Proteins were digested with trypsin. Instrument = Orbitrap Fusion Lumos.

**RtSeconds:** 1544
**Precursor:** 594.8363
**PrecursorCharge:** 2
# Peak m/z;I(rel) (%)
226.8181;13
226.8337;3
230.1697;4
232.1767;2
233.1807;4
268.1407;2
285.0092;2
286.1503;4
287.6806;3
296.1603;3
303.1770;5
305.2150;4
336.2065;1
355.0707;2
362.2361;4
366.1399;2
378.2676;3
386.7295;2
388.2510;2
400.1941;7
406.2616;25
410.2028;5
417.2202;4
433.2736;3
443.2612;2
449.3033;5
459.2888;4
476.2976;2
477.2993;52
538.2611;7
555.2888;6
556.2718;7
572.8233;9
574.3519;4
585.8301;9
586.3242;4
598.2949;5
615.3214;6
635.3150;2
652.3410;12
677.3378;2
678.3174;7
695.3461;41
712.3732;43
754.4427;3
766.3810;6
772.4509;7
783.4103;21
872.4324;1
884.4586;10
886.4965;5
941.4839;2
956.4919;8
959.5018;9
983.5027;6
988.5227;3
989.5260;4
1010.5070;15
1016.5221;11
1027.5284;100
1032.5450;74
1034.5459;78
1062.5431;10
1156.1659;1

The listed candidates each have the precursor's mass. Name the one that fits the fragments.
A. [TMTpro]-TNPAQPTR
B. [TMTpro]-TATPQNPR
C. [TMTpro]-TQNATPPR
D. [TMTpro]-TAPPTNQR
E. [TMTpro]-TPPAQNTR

D, sequence [TMTpro]-TAPPTNQR.

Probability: 0.99
Peaks accounted for:
y2-NH3: 286.1503
internal-PPT: 296.1603
y2: 303.1770
cleaved tag: 305.2150
a1: 378.2676
y3-NH3: 400.1941
b1: 406.2616
internal-PPTN: 410.2028
y3: 417.2202
a2: 449.3033
b2-H2O: 459.2888
b2: 477.2993
internal-PPTNQ: 538.2611
b3: 574.3519
prec-H2O 2+: 585.8301
prec-NH3 2+: 586.3242
y5-NH3: 598.2949
y5: 615.3214
y6-NH3: 695.3461
y6: 712.3732
b5-H2O: 754.4427
y7-NH3: 766.3810
b5: 772.4509
y7: 783.4103
b6: 886.4965